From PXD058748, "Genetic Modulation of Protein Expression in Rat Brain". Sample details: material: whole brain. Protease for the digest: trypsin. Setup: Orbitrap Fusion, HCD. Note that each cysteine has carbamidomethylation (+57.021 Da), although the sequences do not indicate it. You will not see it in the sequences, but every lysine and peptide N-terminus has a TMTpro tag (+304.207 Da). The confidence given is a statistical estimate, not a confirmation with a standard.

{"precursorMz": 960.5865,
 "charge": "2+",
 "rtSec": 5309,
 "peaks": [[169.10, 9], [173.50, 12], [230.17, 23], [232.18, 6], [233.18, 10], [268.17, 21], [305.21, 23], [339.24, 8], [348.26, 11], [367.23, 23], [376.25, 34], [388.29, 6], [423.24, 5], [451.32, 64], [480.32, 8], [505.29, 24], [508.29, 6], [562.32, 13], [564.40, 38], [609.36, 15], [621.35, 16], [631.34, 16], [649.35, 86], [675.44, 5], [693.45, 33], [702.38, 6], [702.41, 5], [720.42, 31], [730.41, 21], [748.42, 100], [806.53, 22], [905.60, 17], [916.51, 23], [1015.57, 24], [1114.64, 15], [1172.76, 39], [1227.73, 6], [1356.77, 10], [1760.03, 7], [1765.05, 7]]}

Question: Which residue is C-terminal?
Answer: K = lysine.

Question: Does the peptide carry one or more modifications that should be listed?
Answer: Negative.

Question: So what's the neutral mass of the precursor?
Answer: Computed: 1919.158 Da. Method: (m/z − 1.00728) × 2.

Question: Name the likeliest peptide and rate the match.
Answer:
  AEGSVPAVVIEIK (very strong)

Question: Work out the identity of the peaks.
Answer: {"y1": 451.32, "y2": 564.40, "y3": 693.45, "y4": 806.53, "y5": 905.60, "y8": 1172.76, "b1": 376.25, "b2": 505.29, "b3": 562.32, "b4": 649.35, "b5": 748.42, "b7": 916.51, "b8": 1015.57, "b9": 1114.64, "b10": 1227.73, "b11": 1356.77, "y3-H2O": 675.44, "b4-H2O": 631.34, "b5-H2O": 730.41, "a1": 348.26, "a4": 621.35, "a5": 720.42, "int(PA)": 169.10, "int(VPA)": 268.17, "int(VPAV)": 367.23, "int(PAVVI)": 480.32, "int(PAVVIE)": 609.36, "cleaved tag": 305.21}

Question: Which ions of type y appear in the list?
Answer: y1, y2, y3, y4, y5 and y8.